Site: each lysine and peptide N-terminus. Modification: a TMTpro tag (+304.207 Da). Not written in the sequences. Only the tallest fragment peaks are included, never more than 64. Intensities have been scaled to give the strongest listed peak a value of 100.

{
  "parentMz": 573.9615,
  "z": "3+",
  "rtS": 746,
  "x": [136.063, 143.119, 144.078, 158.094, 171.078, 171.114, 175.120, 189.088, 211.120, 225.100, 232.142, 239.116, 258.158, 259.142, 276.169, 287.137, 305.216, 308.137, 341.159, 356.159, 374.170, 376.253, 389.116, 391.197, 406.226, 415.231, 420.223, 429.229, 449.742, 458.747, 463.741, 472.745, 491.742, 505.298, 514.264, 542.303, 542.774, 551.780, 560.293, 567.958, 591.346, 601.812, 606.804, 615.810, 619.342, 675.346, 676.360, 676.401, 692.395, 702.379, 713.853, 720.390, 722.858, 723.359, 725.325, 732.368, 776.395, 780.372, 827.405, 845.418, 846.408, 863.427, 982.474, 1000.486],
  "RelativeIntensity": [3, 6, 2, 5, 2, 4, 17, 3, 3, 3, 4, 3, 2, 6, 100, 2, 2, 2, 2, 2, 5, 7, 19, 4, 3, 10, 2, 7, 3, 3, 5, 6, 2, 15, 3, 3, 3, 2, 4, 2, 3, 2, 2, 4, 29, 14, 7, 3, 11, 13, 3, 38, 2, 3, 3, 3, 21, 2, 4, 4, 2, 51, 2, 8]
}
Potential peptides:
* AENTHSTGQVDTR (confidence 0.99)
Modifications: only the fixed ones; Elemental formula: C63[13C]7H115N21[15N]2O27; Calculated monoisotopic mass: 1718.8508 Da; Precursor mass error: +6.9 ppm; Intensity explained: 82%
Marked peaks:
mz,ion
158.094,y1-NH3
171.078,int. ST-H2O
175.120,y1
189.088,int. ST
211.120,int. TH-CO
225.100,int. HS
239.116,int. TH
258.158,y2-H2O
259.142,y2-NH3
276.169,y2
287.137,int. TGQ
305.216,tag ion
374.170,y3-NH3
376.253,b1
391.197,y3
420.223,b5-H2O++
429.229,b5++
463.741,b6-H2O++
472.745,b6++
491.742,y9-H2O++
505.298,b2
514.264,b7-H2O++
542.774,b8-H2O++
551.780,b8++
567.958,precursor-H2O+++
591.346,a3
606.804,b9-H2O++
615.810,b9++
619.342,b3
675.346,y6
692.395,a4
702.379,b4-H2O
713.853,b11-H2O++
720.390,b4
722.858,b11++
723.359,b11++ 13C
776.395,y7
845.418,y8-H2O
846.408,y8-NH3
863.427,y8
982.474,y9-H2O
1000.486,y9

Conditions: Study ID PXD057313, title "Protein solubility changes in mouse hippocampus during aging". The sample originates from Mus musculus. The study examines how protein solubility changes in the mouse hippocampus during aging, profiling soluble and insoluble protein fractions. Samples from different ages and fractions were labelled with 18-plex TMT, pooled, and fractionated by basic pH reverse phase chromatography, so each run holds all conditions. Proteolysis: trypsin. Tandem mass spectra were obtained on Orbitrap Exploris 480 by means of HCD fragmentation.